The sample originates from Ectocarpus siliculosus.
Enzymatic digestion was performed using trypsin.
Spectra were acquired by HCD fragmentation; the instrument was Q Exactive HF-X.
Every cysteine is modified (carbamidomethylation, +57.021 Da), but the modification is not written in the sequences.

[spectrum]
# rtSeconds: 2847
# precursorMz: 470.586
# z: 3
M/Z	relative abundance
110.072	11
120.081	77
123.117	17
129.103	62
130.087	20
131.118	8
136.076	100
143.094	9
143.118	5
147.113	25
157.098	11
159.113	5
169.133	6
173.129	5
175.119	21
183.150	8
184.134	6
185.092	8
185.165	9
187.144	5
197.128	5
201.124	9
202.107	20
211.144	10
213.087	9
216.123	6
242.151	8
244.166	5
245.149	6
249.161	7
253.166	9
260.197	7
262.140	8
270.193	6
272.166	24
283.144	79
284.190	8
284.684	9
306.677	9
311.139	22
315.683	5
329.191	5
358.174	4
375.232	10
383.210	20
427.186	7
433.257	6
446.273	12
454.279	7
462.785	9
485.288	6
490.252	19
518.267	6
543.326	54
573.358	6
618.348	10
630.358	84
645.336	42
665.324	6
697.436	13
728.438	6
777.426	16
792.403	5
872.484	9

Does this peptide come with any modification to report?
Modifications to report: none.

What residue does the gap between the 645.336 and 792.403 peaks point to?
The gap comes to 147.067. The residue that fits is phenylalanine (F), residue mass 147.068.

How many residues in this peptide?
A total of 11 residues.

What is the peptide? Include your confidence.
IRYPDFKDLDK
Match probability: 0.99

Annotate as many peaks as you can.
y1 147.113, y2 262.140, y4 490.252, y5 618.348, y6^2+ 383.210, b2 270.193, b3 433.257, b5 645.336, b6 792.403, b8^2+ 518.267, y1-18 129.103, y1-17 130.087, b2-17 253.166, imm F 120.081, imm Y 136.076
Probably mixed in: YFSPASLR, charge 2, m/z 470.75; its peaks: y1 175.119, b2 311.139, y4 446.273, y5 543.326, y6 630.358, y7 777.426